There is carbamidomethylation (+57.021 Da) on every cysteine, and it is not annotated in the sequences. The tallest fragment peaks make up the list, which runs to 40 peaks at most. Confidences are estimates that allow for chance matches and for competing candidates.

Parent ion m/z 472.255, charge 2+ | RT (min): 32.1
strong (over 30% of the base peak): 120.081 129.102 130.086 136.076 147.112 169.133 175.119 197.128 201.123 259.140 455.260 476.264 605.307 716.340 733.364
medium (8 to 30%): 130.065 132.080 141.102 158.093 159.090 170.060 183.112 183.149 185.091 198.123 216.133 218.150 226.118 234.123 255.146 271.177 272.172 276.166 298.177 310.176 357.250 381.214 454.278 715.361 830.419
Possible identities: {"LPQEGMIR": "99%"}
Chemical formula: C40H70N12O12S; Calculated monoisotopic mass: 942.4957 Da; Cleavages seen: 5 of 7; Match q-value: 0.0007; Protein match: Phage shock protein C (pspC, B4EWK4); Residues: 11-18; Residues whose order the peaks leave open: G5-I7
Annotated peaks: 158.093 y1-17 | 175.119 y1 | 183.149 a2 | 271.177 y2-17 | 476.264 y4 | 605.307 y5 | 715.361 y6-18 | 716.340 y6-17 | 733.364 y6 | 830.419 y7

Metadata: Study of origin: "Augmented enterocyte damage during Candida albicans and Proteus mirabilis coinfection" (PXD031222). Species in the dataset: Candida albicans and Proteus mirabilis HI4320. Sample conditions: strain: HI4320; medium: KBM cell culture medium; treatment: none (unconditioned medium); time: 5 h. Digestion protease: trypsin. Instrument = Q Exactive HF.